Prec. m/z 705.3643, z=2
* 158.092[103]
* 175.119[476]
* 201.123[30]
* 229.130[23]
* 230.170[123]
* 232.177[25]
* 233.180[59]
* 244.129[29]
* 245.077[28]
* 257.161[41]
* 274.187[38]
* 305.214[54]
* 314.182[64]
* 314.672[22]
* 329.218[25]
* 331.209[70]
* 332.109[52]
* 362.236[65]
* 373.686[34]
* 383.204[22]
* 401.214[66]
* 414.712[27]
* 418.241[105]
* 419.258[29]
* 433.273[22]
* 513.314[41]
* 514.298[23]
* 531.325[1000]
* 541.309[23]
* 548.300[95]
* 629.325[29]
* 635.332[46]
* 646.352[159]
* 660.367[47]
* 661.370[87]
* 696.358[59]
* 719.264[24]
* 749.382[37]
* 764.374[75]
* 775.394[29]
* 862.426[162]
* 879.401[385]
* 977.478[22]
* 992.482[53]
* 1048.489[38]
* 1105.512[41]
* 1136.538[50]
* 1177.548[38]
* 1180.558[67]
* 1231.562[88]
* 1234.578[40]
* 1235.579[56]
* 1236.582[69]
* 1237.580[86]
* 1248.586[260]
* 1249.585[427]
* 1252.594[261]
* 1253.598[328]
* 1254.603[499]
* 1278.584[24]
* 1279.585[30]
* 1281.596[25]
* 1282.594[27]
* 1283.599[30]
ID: [TMTpro]-GGESEDISGVR [high]
Precursor mass error: +1.5 ppm
Matched intensity: 54%
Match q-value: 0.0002
Protein: Acyl-CoA-binding domain-containing protein 5 (Acbd5, A0FKI7)
Neutral mass: 1408.714 Da
Order taken from the database: none
Peak annotations: 158.092 -> y1-NH3, 175.119 -> y1, 201.123 -> internal-IS, 244.129 -> internal-SGV, 245.077 -> internal-ED, 257.161 -> y2-NH3, 274.187 -> y2, 305.214 -> intact tag, 314.182 -> y3-NH3, 314.672 -> y6-H2O 2+, 331.209 -> y3, 332.109 -> internal-SED, 362.236 -> b1, 401.214 -> y4-NH3, 418.241 -> y4, 419.258 -> b2, 513.314 -> y5-H2O, 514.298 -> y5-NH3, 531.325 -> y5, 548.300 -> b3, 629.325 -> y6-NH3, 635.332 -> b4, 646.352 -> y6, 696.358 -> precursor-H2O 2+, 764.374 -> b5, 775.394 -> y7, 862.426 -> y8, 879.401 -> b6, 992.482 -> b7, 1048.489 -> y10, 1136.538 -> b9

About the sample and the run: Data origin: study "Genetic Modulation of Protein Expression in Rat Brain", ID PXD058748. Taxonomy: Rattus norvegicus. Protein cleavage by trypsin. Acquired on Orbitrap Fusion with HCD.